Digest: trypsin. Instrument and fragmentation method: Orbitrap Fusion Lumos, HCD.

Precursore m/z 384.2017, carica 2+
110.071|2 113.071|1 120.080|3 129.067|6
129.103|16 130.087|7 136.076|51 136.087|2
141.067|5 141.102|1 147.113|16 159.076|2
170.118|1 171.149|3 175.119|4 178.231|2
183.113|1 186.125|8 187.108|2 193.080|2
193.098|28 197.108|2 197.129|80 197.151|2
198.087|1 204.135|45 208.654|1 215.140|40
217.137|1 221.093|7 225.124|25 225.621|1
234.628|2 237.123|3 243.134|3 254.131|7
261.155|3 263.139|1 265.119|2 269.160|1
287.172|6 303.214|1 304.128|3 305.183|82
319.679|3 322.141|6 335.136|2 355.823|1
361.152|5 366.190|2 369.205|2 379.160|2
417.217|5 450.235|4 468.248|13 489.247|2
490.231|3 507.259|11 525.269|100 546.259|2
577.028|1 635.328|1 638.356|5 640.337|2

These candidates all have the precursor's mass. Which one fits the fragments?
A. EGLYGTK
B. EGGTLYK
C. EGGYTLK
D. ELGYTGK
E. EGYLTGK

D, namely ELGYTGK. Ion types: b and y; matched: 6 for A, 3 for B, 3 for C, 10 for D and 5 for E.

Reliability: confident, 99%
What each peak is: 129.103 [y1-H2O+] | 130.087 [y1-NH3+] | 136.076 [imm Y] | 141.067 [internal TG-H2O] | 147.113 [y1+] | 159.076 [internal TG] | 186.125 [y2-H2O+] | 187.108 [y2-NH3+] | 193.098 [internal GY-CO] | 204.135 [y2+] | 215.140 [a2+] | 221.093 [internal GY] | 225.124 [b2-H2O+] | 225.621 [y4-H2O++] | 234.628 [y4++] | 237.123 [internal YT-CO] | 243.134 [b2+] | 254.131 [y5-H2O++] | 263.139 [y5++] | 265.119 [internal YT] | 287.172 [y3-H2O+] | 304.128 [internal GYT-H2O] | 305.183 [y3+] | 319.679 [y6++] | 322.141 [internal GYT] | 379.160 [internal GYTG] | 450.235 [y4-H2O+] | 468.248 [y4+] | 507.259 [y5-H2O+] | 525.269 [y5+] | 546.259 [b5-H2O+] | 638.356 [y6+]